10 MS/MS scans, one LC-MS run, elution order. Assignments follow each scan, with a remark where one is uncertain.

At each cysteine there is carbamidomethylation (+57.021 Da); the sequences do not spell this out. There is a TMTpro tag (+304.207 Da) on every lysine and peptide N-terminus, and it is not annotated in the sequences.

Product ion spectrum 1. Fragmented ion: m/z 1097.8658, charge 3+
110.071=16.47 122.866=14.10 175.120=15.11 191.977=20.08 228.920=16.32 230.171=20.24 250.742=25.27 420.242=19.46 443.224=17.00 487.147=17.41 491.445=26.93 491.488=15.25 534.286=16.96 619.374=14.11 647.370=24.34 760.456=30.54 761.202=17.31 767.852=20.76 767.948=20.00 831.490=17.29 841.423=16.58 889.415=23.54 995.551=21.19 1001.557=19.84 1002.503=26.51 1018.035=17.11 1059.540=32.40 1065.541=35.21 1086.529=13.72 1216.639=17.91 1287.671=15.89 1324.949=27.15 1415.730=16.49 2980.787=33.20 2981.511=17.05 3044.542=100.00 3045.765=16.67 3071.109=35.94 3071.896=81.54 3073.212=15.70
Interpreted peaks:
175.120: y1
889.415: y8
1002.503: y9
1216.639: y11
1287.671: y12
1415.730: y13
420.242: b1
534.286: b2
647.370: b3
760.456: b4
831.490: b5
1001.557: b7-H3PO4
619.374: a3
110.071: immonium H
Peptide: DNIIATS(+79.97)PVDSNHQQATLLSHTSSSQR
Match probability: 0.65
Close rivals: DNIIAT(+79.97)SPVDSNHQQATLLSHTSSSQR (0.15); DNIIATSPVDS(+79.97)NHQQATLLSHTSSSQR (0.10)
Source protein: Astrotactin-1 (Astn1, Q61137)
Position in protein: 303-329
Species: Mus musculus

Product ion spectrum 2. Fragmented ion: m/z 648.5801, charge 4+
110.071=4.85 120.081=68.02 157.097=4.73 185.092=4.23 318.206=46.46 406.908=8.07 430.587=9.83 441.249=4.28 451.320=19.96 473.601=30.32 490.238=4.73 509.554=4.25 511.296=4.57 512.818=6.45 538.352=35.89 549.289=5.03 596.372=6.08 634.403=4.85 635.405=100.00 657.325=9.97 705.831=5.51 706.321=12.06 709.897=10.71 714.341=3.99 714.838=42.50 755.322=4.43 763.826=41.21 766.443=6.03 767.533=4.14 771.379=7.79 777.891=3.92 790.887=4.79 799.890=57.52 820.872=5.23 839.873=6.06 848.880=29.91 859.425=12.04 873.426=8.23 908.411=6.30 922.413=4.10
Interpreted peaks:
451.320: y1
538.352: y2
635.405: y3
318.206: y3^2+
490.238: b5^2+
763.826: b10^2+
509.554: b10^3+
848.880: b12^2+
922.413: b13^2+
714.341: b16^3+
441.249: b5-H3PO4^2+
549.289: b7-H3PO4^2+
657.325: b9-H3PO4^2+
714.838: b10-H3PO4^2+
771.379: b11-H3PO4^2+
799.890: b12-H3PO4^2+
839.873: b12-H2O^2+
873.426: b13-H3PO4^2+
157.097: int(PS-CO)
185.092: int(PS)
110.071: immonium H
120.081: immonium F
Peptide: RVHS(+79.97)DSETDDIGFIPSK
Match probability: 0.98
Cleavages seen: 7 of 16
Source protein: Disks large homolog 4 (Dlg4, Q62108)
Position in protein: 475-491
Species: Mus musculus
Order not fixed by the main ion series: R1-D5, S6-D10, I11-G12

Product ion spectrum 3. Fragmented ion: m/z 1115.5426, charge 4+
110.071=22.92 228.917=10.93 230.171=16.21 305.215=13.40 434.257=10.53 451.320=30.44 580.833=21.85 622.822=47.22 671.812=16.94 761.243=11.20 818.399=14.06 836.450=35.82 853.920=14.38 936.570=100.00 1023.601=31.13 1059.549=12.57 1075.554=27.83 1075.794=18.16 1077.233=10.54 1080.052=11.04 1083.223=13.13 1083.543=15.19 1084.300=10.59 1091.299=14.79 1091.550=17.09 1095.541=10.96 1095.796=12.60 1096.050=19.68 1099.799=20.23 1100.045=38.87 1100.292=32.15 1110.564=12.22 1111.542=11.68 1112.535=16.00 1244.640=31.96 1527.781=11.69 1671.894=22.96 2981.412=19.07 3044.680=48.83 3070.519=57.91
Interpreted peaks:
451.320: y1
936.570: y6
1023.601: y7
580.833: y8^2+
1671.894: y13
836.450: y13^2+
434.257: b1
671.812: b9^2+
818.399: b12^2+
853.920: b13^2+
1244.640: b9-H3PO4
622.822: b9-H3PO4^2+
110.071: immonium H
305.215: whole tag
Peptide: ELCSGPARS(+79.97)PPVAM(+15.99)ETASTGM(+15.99)AAVPDALDHSPSSTLK
Match probability: 0.50
Close rivals: ELCS(+79.97)GPARSPPVAM(+15.99)ETASTGM(+15.99)AAVPDALDHSPSSTLK (0.40)
Source protein: Reticulon-1 (Rtn1, Q8K0T0)
Position in protein: 62-98
Species: Mus musculus

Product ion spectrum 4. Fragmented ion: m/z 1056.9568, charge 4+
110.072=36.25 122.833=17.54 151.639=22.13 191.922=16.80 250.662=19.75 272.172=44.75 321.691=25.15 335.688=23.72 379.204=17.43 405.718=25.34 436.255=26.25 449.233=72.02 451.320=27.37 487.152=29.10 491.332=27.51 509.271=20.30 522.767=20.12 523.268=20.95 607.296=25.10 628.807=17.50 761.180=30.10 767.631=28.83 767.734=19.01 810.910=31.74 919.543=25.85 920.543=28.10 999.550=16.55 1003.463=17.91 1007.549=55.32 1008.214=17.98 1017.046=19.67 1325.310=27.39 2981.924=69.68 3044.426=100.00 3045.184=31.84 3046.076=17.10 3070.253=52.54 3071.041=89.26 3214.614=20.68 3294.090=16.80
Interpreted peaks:
272.172: y2
436.255: b1
335.688: b3^2+
379.204: b4^2+
607.296: y5-H3PO4
405.718: b5-H2O^2+
449.233: b6-H3PO4^2+
522.767: b7-H3PO4^2+
628.807: b9-H3PO4^2+
110.072: immonium H
523.268: b7-H3PO4^2+ 13C
Peptide: MPHSAS(+79.97)FPDVDTTSNYHAQDYGSALSLQDHES(+79.97)PR
Match probability: 0.40
Close rivals: MPHS(+79.97)ASFPDVDTTSNYHAQDYGSALSLQDHES(+79.97)PR (0.20)

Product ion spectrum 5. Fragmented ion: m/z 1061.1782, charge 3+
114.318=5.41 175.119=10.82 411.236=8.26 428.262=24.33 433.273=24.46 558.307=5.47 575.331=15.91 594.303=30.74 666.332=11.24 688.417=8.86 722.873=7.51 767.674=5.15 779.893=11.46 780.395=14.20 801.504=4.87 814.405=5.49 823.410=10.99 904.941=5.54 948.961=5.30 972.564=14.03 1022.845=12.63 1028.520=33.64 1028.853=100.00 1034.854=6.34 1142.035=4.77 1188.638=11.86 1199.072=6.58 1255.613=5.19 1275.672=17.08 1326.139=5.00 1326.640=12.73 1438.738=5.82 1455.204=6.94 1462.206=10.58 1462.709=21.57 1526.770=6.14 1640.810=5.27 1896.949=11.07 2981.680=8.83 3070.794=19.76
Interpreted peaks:
175.119: y1
428.262: y4
575.331: y5
688.417: y6
801.504: y7
972.564: y9
1188.638: y11
1275.672: y12
1438.738: y13
1896.949: y18
433.273: b1
411.236: y4-NH3
558.307: y5-NH3
1326.139: y25-H3PO4^2+
594.303: b8-H3PO4^2+
666.332: b10-H3PO4^2+
722.873: b11-H3PO4^2+
779.893: b12-H3PO4^2+
823.410: b13-H3PO4^2+
904.941: b14-H3PO4^2+
1142.035: b19-H3PO4^2+
1028.520: p-H3PO4^3+
780.395: b12-H3PO4^2+ 13C
1028.853: p-H3PO4^3+ 13C
1326.640: y25-H3PO4^2+ 13C
Peptide: QPSRES(+79.97)TDGSINSYSSEGNLIFPGVR
Match probability: 0.40
Close rivals: QPS(+79.97)RESTDGSINSYSSEGNLIFPGVR (0.40); QPSREST(+79.97)DGSINSYSSEGNLIFPGVR (0.20)
Source protein: Regulating synaptic membrane exocytosis protein 1 (Rims1, Q99NE5)
Position in protein: 1255-1280
Species: Mus musculus

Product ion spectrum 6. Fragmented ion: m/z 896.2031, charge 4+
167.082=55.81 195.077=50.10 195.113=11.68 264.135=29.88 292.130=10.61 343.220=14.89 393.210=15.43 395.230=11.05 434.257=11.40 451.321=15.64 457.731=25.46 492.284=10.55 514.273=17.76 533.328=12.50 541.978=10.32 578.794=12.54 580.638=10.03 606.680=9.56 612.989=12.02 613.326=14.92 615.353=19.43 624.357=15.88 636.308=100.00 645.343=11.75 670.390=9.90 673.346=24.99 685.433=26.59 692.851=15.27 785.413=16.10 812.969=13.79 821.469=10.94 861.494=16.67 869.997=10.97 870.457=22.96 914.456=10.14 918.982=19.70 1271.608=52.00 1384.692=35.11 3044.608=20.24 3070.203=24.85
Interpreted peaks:
451.321: y1
685.433: y3
343.220: y3^2+
673.346: y9^2+
870.457: y13^2+
580.638: y13^3+
918.982: y14^2+
612.989: y14^3+
645.343: y15^3+
434.257: b1
533.328: b2
670.390: b3
785.413: b4
393.210: b4^2+
914.456: b5
457.731: b5^2+
514.273: b6^2+
578.794: b7^2+
1271.608: b8
636.308: b8^2+
1384.692: b9
692.851: b9^2+
624.357: y9-H3PO4^2+
821.469: y13-H3PO4^2+
869.997: y14-H3PO4^2+
195.113: int(PP)
395.230: int(PPLS)
492.284: int(PPPLS)
613.326: y14^3+ 13C
Peptide: EVHDELEDLPS(+79.97)PPPPLSPPPTTS(+79.97)PHK
Match probability: 0.75
Close rivals: EVHDELEDLPS(+79.97)PPPPLSPPPTT(+79.97)SPHK (0.10); EVHDELEDLPS(+79.97)PPPPLSPPPT(+79.97)TSPHK (0.05)
Source protein: Gephyrin (Gphn, Q8BUV3)
Position in protein: 178-203
Species: Mus musculus

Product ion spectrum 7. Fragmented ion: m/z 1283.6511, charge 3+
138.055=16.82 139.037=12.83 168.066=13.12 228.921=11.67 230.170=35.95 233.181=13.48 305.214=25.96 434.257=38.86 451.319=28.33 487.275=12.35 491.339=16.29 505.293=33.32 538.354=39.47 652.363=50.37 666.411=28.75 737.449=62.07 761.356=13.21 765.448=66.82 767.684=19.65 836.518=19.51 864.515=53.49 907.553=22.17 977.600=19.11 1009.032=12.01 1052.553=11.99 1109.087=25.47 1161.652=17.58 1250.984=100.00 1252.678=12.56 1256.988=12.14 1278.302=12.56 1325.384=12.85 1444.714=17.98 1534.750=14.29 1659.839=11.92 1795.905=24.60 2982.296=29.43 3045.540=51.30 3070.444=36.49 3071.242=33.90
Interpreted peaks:
451.319: y1
538.354: y2
666.411: y3
737.449: y4
836.518: y5
907.553: y6
1252.678: y9
1009.032: y13^2+
1052.553: y14^2+
1109.087: y15^2+
434.257: b1
505.293: b2
652.363: b3
765.448: b4
864.515: b5
977.600: b6
1161.652: b8-H3PO4
1534.750: b11-H3PO4
1250.984: p-H3PO4^3+
305.214: whole tag
Peptide: EAFLVLS(+79.97)DEEDLSCGKDESEAVAQSK
Match probability: 0.90
Cleavages seen: 16 of 25
Source protein: Activating transcription factor 7-interacting protein 1 (Atf7ip, Q7TT18)
Position in protein: 527-552
Species: Mus musculus
Order not fixed by the main ion series: S7-D11, C14-D17, E18-E20

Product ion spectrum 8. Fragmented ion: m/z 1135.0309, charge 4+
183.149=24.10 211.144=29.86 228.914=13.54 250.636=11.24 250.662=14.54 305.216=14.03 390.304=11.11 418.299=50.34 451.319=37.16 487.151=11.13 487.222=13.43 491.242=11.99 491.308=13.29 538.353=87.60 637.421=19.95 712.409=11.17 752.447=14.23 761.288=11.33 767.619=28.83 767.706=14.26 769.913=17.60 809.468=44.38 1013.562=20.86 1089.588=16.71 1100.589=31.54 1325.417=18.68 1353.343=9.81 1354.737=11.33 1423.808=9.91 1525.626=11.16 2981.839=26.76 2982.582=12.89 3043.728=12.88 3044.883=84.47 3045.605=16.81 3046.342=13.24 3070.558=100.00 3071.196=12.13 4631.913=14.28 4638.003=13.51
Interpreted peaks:
451.319: y1
538.353: y2
637.421: y3
752.447: y4
809.468: y5
1013.562: y7
1100.589: y8
1423.808: y11
712.409: y11^2+
418.299: b1
1089.588: b8
390.304: a1
305.216: whole tag
Peptide: LPQSGSQSSM(+15.99)IPS(+79.97)PPEDDEEEDNDEPLLSGFGDVSK
Match probability: 0.70
Close rivals: LPQSGSQSS(+79.97)M(+15.99)IPSPPEDDEEEDNDEPLLSGFGDVSK (0.15)
Source protein: Rab GTPase-activating protein 1 (Rabgap1, A2AWA9)
Position in protein: 491-526
Species: Mus musculus

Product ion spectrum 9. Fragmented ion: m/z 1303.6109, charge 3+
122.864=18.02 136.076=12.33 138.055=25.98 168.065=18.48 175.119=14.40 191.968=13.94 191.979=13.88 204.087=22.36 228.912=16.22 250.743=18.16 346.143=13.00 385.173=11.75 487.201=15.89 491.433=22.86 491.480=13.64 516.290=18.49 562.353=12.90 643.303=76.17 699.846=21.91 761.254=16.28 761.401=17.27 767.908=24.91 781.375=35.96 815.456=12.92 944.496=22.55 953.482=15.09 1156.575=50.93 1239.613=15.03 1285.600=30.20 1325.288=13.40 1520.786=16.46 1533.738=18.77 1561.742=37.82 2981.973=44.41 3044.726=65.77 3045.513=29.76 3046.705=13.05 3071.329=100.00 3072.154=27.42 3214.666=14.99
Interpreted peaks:
175.119: y1
516.290: y5
815.456: y7
944.496: y8
1156.575: y10
1285.600: b8
643.303: b8^2+
699.846: b9^2+
1561.742: b10
781.375: b10^2+
1239.613: y11-H3PO4
1520.786: y14-H3PO4
346.143: int(PM(+15.99)T)
385.173: int(PGTE)
136.076: immonium Y
Peptide: RSDSYQEDIYPM(+15.99)TPGTEPALT(+79.97)PDEWLGGINR
Match probability: 0.90
Cleavages seen: 8 of 30
Source protein: Coronin-2B (Coro2b, Q8BH44)
Position in protein: 360-390
Species: Mus musculus
Order not fixed by the main ion series: R1-D8, P11-T21, P22-D23, W25-L26, G27-N30

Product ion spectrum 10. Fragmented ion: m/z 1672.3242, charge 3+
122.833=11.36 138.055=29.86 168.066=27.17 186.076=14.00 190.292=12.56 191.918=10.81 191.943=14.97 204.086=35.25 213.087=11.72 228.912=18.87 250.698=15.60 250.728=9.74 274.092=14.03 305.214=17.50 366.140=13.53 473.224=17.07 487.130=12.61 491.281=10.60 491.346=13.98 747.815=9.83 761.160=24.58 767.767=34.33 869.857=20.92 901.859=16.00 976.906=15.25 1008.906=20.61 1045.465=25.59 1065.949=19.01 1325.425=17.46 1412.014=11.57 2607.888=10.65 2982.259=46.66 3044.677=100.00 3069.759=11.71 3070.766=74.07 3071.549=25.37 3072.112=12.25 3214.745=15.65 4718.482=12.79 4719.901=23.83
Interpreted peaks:
473.224: y4
1045.465: b6
901.859: b13^2+
1008.906: b15^2+
305.214: whole tag
Peptide: FSEMMDHM(+15.99)GGDEDVDLPEVDGADDDS(+79.97)QDS(+79.97)DDEKMPDLE
Match probability: 0.60

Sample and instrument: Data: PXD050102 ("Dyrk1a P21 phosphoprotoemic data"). The sample originates from Mus musculus. Experimental condition: material: whole brain; time: postnatal day 21; extract: phosphopeptide immunoaffinity enrichment. Proteolytic enzyme: trypsin. Instrument: Orbitrap Fusion; fragmentation: HCD.